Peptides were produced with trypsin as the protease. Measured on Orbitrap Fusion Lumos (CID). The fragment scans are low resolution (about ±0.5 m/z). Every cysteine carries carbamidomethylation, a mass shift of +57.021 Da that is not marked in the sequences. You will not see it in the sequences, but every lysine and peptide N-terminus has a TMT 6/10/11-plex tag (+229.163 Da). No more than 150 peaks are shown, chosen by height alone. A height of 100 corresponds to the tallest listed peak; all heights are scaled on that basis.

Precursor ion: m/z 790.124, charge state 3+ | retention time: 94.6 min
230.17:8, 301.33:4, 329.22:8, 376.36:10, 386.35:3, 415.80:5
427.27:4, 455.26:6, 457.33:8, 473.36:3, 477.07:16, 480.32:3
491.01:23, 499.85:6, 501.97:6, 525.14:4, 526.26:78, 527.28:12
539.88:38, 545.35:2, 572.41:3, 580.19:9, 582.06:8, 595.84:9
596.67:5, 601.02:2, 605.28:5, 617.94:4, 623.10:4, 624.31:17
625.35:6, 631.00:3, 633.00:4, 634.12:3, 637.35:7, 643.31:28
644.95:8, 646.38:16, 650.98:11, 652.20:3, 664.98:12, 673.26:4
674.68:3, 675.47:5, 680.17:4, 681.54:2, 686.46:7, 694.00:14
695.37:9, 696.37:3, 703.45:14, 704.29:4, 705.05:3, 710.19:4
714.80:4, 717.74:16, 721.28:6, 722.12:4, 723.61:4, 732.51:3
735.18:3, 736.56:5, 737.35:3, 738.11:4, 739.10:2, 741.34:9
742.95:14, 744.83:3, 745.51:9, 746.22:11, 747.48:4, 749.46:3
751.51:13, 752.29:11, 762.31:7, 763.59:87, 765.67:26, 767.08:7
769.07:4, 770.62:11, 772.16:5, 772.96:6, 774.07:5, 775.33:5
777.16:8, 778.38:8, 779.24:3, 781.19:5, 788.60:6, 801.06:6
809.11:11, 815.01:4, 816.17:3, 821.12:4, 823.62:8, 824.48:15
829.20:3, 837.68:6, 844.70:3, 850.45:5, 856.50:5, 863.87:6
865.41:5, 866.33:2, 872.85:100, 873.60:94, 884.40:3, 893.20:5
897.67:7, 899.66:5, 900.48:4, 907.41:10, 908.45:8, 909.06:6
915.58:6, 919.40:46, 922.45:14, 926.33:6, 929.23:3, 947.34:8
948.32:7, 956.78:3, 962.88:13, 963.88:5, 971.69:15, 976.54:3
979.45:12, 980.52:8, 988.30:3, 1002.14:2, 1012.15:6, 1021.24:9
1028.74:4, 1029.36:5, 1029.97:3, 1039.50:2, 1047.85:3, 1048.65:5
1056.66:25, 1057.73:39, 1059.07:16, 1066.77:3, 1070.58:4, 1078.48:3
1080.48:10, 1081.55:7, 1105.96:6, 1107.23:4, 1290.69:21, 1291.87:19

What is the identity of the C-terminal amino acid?
Lysine [K].

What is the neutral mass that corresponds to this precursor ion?
It comes to 2367.350 Da, via (m/z − 1.00728) × 3.

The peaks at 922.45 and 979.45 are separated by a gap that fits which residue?
Subtraction gives 57.00, which matches the residue mass of glycine (G) (57.02).

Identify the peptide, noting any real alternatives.
1) VQS[Phospho]PKPITGGLGAFTK (almost certain, 99%)

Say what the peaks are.
y3 +FTK 624.31, y4 +A 695.37, y6 +LG 865.41, y7 +G 922.45, y8 +G 979.45, y9 +T 1080.48, y11 +PI 1290.69, b1 +V 329.22, b4 +QS[Phospho]P 721.28, b5 +K 1078.48, b5++ 539.88, b7++ +PI 644.95, b11++ 809.11, y15-H3PO4++ 971.69, b3-H3PO4 526.26, b5-H3PO4++ 491.01, b7-H3PO4++ 595.84, b10-H3PO4++ 703.45, b14-H3PO4++ 897.67, b8-H3PO4++ or y11++ 646.38, y12++ or b13-H3PO4++ 824.48, b13++ or y13++ 872.85, b3-H3PO4 isotope 527.28, y3 isotope 625.35, y4 isotope 696.37, y6 isotope 866.33, y9 isotope 1081.55, y11 isotope 1291.87

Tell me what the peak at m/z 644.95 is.
You are looking at b7++ at m/z 644.95, which corresponds to the first 7 residues (VQSPKPI), charge 2+.

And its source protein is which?
YEATS domain-containing protein 2 (YEATS2, Q9ULM3), residues 573 to 588.

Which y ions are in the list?
y3, y4, y6, y7, y8, y9 and y11.

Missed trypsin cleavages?
Missed sites: 0.